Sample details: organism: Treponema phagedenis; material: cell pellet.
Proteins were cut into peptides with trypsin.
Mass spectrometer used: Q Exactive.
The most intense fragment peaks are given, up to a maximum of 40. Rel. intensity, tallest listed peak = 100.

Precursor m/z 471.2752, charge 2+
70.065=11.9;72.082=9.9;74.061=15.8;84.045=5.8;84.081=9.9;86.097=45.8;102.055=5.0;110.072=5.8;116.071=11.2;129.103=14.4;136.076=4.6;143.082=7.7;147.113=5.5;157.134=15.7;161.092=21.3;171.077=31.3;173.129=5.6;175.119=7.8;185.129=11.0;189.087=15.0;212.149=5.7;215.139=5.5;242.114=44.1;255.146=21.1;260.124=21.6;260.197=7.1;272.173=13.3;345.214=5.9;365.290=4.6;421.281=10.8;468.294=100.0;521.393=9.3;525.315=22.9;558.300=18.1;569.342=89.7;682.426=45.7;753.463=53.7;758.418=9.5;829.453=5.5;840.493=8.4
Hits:
1. TSAITPVPR	0.99
Chemical formula: C41H72N12O13
Calculated mass: 940.5342 Da
Error: +1.8 ppm
Share of listed intensity explained: 77%
Backbone bonds with an ion: 7 of 8
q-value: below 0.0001
Protein: Bifunctional protein FolD (folD, A0A0B7GUD2)
Protein positions: 259-267
Order not fixed by the main ion series: P6-V7
Fragment assignments:
- 70.07: P immonium
- 72.08: V immonium
- 74.06: a(1)
- 86.10: L/I immonium
- 157.13: int. AI-CO
- 161.09: a(2)
- 171.08: b(2)-H2O
- 175.12: y(1)
- 185.13: int. AI
- 189.09: b(2)
- 215.14: int. IT
- 242.11: b(3)-H2O
- 255.15: y(2)-NH3
- 260.12: b(3)
- 272.17: y(2)
- 468.29: y(4)
- 569.34: y(5)
- 682.43: y(6)
- 753.46: y(7)
- 840.49: y(8)